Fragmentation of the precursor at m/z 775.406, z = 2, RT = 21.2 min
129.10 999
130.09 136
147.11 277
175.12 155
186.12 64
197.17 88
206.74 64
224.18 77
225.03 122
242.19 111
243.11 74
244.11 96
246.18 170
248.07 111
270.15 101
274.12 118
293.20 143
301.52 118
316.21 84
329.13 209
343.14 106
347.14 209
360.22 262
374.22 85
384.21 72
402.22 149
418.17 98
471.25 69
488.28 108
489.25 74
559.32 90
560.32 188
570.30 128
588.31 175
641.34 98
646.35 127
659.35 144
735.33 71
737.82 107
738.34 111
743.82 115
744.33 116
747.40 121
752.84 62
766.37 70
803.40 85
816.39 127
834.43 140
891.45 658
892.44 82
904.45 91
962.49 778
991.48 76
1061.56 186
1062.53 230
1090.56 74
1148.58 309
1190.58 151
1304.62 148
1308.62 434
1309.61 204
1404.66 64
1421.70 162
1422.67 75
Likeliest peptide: KLC[Carbamidomethyl]SVAGSTSAQNVK
Posterior probability: 99%
PTMs: carbamidomethylation on C3 | Chemical formula: C63H112N20O23S | Calculated mass: 1548.7930 Da | Intensity explained: 77% | Backbone bonds with an ion: 14 of 14 | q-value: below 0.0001 | Measured neutral mass: 1548.797 Da
Peaks accounted for: 129.10 (y1-H2O), 962.49 (y10), 891.45 (y9), 1308.62 (y13), 1148.58 (y12), 147.11 (y1), 360.22 (y3), 1062.53 (b11), 329.13 (int. C[Carbamidomethyl]SV-H2O), 347.14 (int. C[Carbamidomethyl]SV), 560.32 (a5), 1061.56 (y11), 588.31 (b5), 246.18 (y2), 1421.70 (y14), 1190.58 (b12), 402.22 (b3), 1304.62 (b13), 659.35 (b6), 834.43 (y8), 130.09 (y1-NH3), 570.30 (b5-H2O), 646.35 (y6), 747.40 (y7), 274.12 (int. LC[Carbamidomethyl]), 242.19 (b2), 248.07 (int. C[Carbamidomethyl]S), 488.28 (y4), 641.34 (b6-H2O), 418.17 (int. C[Carbamidomethyl]SVA), 904.45 (b9), 559.32 (y5), 803.40 (b8), 374.22 (a3), 224.18 (b2-H2O), 991.48 (b10), 489.25 (b4), 243.11 (int. QN), 384.21 (b3-H2O), 471.25 (y4-NH3), 1404.66 (y14-NH3)

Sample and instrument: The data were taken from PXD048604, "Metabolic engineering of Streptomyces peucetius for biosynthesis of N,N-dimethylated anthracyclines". organism=Streptomyces peucetius subsp. caesius. Proteins were subjected to digestion with trypsin. Instrument = Q Exactive HF; fragmentation = HCD.